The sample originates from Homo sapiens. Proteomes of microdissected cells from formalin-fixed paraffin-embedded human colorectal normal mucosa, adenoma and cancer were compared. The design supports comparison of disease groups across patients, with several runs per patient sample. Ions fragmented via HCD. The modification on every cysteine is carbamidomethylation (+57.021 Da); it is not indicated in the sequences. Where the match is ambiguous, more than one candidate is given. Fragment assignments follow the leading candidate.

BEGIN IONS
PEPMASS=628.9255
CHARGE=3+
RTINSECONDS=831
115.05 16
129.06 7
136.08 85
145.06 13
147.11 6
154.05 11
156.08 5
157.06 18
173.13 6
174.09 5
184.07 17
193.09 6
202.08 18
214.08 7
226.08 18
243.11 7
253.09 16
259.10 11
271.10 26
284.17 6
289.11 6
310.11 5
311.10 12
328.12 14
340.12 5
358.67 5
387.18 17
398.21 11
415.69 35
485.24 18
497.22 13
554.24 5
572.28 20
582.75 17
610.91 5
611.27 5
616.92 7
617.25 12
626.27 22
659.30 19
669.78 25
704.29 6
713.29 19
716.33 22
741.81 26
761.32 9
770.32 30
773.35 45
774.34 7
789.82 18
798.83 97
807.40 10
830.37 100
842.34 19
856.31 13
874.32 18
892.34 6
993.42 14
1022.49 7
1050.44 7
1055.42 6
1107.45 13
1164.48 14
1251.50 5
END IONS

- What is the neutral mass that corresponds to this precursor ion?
  (m/z − 1.00728) × 3 = 1883.755 Da.

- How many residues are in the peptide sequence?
  24 amino acid residues.

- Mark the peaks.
  - 147.11: y1+
- 284.17: y2+
- 398.21: y4+
- 485.24: y5+
- 572.28: y6+
- 659.30: y7+
- 716.33: y8+
- 358.67: y8++
- 773.35: y9+
- 387.18: y9++
- 830.37: y10+
- 415.69: y10++
- 993.42: y11+
- 497.22: y11++
- 1050.44: y12+
- 1107.45: y13+
- 554.24: y13++
- 1164.48: y14+
- 582.75: y14++
- 626.27: y15++
- 669.78: y16++
- 713.29: y17++
- 741.81: y18++
- 770.32: y19++
- 798.83: y20++
- 842.34: y21++
- 115.05: b2+
- 202.08: b3+
- 289.11: b4+
- 892.34: b13+
- 704.29: y17-H2O++
- 761.32: y19-H2O++
- 789.82: y20-H2O++
- 184.07: b3-H2O+
- 271.10: b4-H2O+
- 328.12: b5-H2O+
- 874.32: b13-H2O+
- 174.09: a3+
- 145.06: internal GS
- 259.10: internal SGGG
- 136.08: imm(Y)

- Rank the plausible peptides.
  GGSSGGGSSSGGGYGGGSSSGGHK
Confidence in the match: firm

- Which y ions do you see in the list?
  y1, y2, y4, y5, y6, y7, y8, y9, y10, y11, y12, y13, y14, y15, y16, y17, y18, y19, y20 and y21.

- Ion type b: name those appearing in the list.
  b2, b3, b4 and b13.

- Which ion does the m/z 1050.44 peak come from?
  Ion: y12+. m/z: 1050.44. Corresponds to the last 12 residues (GYGGGSSSGGHK), charge 1+.

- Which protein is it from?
  Keratin, type I cytoskeletal 10 (KRT10, P13645), residues 544 to 567.